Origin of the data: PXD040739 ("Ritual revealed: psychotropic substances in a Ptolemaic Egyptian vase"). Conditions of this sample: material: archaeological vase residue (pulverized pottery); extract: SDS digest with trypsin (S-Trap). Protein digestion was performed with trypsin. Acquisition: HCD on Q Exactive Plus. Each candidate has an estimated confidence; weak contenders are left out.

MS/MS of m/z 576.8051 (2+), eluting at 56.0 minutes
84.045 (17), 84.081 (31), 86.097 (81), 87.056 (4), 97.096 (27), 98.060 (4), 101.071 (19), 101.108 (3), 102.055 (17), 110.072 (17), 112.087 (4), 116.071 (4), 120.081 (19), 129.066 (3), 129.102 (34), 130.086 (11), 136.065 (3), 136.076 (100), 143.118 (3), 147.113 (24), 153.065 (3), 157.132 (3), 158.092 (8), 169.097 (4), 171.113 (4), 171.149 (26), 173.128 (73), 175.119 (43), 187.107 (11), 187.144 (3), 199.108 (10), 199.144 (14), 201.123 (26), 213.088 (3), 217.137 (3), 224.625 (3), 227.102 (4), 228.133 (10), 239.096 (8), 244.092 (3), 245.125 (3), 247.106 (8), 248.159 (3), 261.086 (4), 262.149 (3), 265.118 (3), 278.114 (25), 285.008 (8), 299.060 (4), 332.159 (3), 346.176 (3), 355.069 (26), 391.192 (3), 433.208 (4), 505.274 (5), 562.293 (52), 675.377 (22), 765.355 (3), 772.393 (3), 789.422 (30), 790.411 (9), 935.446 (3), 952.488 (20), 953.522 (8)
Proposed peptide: SLYNLGGSK[+58.0055]R
Confidence: leaning, 70%
Observed mass: 1151.596 Da
Peak labels: 86.10 is immonium L/I | 87.06 is immonium N | 112.09 is immonium R-NH3 | 136.08 is immonium Y | 143.12 is LG-CO internal | 158.09 is y1-NH3 | 171.11 is LG internal | 173.13 is a2 | 175.12 is y1 | 201.12 is b2 | 228.13 is NL internal | 278.11 is YN internal | 346.18 is b3-H2O | 505.27 is y4 | 562.29 is y5 | 675.38 is y6 | 772.39 is y7-NH3 | 789.42 is y7 | 952.49 is y8